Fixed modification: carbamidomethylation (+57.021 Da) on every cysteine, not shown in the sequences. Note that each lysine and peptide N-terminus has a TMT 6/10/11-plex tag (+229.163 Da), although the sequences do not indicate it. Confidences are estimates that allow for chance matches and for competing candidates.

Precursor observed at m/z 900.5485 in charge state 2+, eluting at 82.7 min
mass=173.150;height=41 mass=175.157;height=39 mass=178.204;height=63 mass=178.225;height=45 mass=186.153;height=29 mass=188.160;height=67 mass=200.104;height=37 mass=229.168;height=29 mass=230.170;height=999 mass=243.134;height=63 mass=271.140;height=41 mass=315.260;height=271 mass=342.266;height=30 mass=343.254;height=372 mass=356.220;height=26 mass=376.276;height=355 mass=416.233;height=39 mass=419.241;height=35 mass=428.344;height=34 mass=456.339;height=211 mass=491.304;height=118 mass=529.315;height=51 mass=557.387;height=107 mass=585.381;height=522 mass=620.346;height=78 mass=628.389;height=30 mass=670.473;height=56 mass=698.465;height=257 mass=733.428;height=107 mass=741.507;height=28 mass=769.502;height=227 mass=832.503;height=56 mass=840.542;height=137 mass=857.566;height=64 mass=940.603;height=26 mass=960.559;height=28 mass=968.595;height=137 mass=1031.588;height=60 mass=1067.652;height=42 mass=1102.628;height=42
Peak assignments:
whole tag: 230.17
b3: 585.38
b1: 343.25
y1: 376.28
a1: 315.26
b4: 698.47
b5: 769.50
b2: 456.34
b6: 840.54
b7: 968.60
y2: 491.30
a3: 557.39
y4: 733.43
y3: 620.35
LE internal: 243.13
y7: 1031.59
y5: 832.50
a4: 670.47
y8: 1102.63
b8: 1067.65
AAQ internal: 271.14
AQ internal: 200.10
a2: 428.34
a5: 741.51
y6: 960.56
a7: 940.60
LEL internal: 356.22
Interpretation: ILELAAQVLEDK
Match confidence: 0.99
Mods: only the fixed ones
Chemical formula: C76[13C]8H144N16[15N]2O24
Calculated monoisotopic mass: 1799.0810 Da
Share of listed intensity explained: 89%
Bond coverage: 11 of 11
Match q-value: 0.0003
From protein: Calsequestrin-1 (Casq1, O09165)
Protein's organism: Mus musculus
Neutral mass: 1799.082 Da
Peptide ends: one end was not made by the enzyme
Residues the ladder does not order: none

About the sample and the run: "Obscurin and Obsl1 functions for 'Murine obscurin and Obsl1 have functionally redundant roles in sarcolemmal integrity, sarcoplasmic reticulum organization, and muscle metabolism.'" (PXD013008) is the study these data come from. The analysed material came from Mus musculus. Conditions of this sample: run type: fraction series; material: soleus muscle. Protein cleavage by trypsin. Fragmentation: HCD; instrument: LTQ Orbitrap Elite.